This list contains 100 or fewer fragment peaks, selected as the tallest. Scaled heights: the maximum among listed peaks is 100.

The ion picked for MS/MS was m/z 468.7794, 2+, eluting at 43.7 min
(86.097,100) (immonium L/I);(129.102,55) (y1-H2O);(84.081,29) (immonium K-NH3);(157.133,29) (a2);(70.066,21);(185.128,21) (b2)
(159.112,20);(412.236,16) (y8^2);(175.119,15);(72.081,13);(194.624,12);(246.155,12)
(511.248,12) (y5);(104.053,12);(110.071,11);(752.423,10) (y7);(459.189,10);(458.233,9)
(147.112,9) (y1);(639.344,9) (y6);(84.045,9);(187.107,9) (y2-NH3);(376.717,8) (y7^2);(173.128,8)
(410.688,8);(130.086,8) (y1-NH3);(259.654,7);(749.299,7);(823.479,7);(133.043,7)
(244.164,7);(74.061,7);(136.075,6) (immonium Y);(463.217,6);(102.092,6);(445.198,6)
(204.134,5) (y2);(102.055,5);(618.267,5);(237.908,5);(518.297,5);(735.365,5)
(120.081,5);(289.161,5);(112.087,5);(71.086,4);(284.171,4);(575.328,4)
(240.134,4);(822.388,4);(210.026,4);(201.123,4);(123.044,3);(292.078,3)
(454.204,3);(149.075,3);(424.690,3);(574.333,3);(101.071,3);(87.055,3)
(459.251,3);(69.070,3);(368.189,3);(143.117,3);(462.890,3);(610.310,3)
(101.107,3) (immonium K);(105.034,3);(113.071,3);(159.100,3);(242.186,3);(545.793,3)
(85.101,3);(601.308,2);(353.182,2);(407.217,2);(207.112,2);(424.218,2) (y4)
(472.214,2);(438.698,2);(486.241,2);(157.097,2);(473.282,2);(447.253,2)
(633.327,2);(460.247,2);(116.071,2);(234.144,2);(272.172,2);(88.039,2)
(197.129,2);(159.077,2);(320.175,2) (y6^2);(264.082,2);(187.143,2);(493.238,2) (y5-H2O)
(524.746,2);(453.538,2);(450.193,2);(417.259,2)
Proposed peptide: IALKSGYGK [confident, 99%]
Modifications: none
Molecular formula: C43H73N11O12
Monoisotopic mass: 935.5440 Da
Precursor error: +0.2 ppm
Explained intensity: 46%
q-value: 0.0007
Observed mass: 935.544 Da

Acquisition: The study covers Homo sapiens and Mus musculus. Protease: trypsin. Instrument used: Q Exactive.